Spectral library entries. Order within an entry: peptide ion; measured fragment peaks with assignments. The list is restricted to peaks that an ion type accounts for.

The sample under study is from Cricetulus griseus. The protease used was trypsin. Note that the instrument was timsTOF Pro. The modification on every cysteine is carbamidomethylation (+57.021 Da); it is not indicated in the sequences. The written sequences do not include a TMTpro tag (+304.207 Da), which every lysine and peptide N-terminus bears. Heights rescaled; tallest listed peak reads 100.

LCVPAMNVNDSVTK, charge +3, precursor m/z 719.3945
(104.054,7) (M immonium)
(317.109,6) (int. NDS)
(414.179,10) (int. PAMN)
(418.299,9) (b1)
(451.319,17) (y1)
(534.350,3) (y2-H2O)
(550.333,5) (a2)
(552.367,57) (y2)
(578.326,48) (b2)
(649.400,21) (a3)
(651.437,22) (y3)
(677.396,100) (b3)
(738.465,18) (y4)
(774.450,11) (b4)
(845.485,46) (b5)
(853.495,14) (y5)
(967.535,12) (y6)
(1090.563,12) (b7)
(1189.636,6) (b8)
Posterior probability: 0.99

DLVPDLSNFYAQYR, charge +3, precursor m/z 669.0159
(120.081,56) (F immonium)
(136.077,100) (Y immonium)
(213.088,25) (int. PD)
(321.157,7) (y2-NH3)
(326.171,3) (int. PDL)
(349.151,3) (int. SNF)
(420.241,43) (b1)
(466.240,6) (y3)
(505.328,13) (a2)
(533.324,67) (b2)
(537.277,22) (y4)
(604.396,19) (a3)
(632.392,76) (b3)
(700.340,40) (y5)
(844.472,28) (b5)
(847.407,25) (y6)
(944.423,5) (y7-NH3)
(957.559,5) (b6)
(961.453,20) (y7)
(1026.576,3) (b7-H2O)
(1031.454,5) (y8-NH3)
(1048.487,24) (y8)
(1161.562,5) (y9)
(1276.601,5) (y10)
Posterior probability: 0.99